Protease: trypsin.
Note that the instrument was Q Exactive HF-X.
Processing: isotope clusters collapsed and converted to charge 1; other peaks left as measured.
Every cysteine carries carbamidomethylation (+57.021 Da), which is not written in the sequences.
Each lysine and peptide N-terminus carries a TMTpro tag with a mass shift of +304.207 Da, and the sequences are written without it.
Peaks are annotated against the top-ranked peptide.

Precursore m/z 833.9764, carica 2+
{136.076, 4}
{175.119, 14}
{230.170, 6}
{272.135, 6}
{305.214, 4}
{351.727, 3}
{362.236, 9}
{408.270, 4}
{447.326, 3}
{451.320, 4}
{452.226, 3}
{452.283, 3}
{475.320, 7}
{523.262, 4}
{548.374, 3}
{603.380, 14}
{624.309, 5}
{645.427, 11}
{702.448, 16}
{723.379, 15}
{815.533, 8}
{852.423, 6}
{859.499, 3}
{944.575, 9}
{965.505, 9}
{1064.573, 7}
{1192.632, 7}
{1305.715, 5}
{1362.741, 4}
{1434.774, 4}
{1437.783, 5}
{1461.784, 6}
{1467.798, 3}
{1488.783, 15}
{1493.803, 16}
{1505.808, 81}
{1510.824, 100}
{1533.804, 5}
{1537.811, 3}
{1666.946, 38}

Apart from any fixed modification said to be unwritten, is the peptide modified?
No modifications to list.

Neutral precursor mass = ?
Take the m/z, subtract 1.00728, multiply what remains by 2, and you get 1665.938 Da.

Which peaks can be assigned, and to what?
175.119 is y1, 452.226 is y3, 523.262 is y4, 624.309 is y5, 723.379 is y6, 852.423 is y7, 965.505 is y8, 1064.573 is y9, 1192.632 is y10, 1305.715 is y11, 362.236 is b1, 475.320 is b2, 603.380 is b3, 702.448 is b4, 815.533 is b5, 944.575 is b6, 272.135 is y2-NH3, 447.326 is a2, 1666.946 is p, 136.076 is imm. Y, 305.214 is cleaved tag

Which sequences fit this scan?
GLQVIEVTAYNR (prob. 99%)